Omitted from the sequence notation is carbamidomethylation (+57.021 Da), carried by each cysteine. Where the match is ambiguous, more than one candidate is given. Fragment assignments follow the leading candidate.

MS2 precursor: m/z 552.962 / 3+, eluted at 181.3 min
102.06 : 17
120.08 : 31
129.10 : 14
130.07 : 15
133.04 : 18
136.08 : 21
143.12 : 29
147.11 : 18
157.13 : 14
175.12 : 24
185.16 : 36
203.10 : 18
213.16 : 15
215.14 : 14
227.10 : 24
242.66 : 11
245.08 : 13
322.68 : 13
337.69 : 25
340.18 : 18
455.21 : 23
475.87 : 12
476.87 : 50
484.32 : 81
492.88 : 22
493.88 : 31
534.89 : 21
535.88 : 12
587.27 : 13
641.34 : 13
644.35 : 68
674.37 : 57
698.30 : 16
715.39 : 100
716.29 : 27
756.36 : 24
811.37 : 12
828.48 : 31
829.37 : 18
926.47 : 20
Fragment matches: 175.12: y1 +R; 484.32: y4 +PVL; 242.66: y4^2+; 644.35: y5 +C; 322.68: y5^2+; 715.39: y6 +A; 828.48: y7 +L; 587.27: b6; 698.30: b7-H2O; 203.10: a2; 102.06: imm E; 133.04: imm C(cam)
Rank 1: TEDAGLELLACPVLR 0.90
Chemical formula: C71H121N19O24S | Organism: Homo sapiens

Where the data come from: The biological material was derived from Homo sapiens. Experimental condition: material: colorectal tissue, microdissected cells (FFPE); clinical group: adenoma. The digest was prepared with trypsin. Precursor fragmentation: HCD.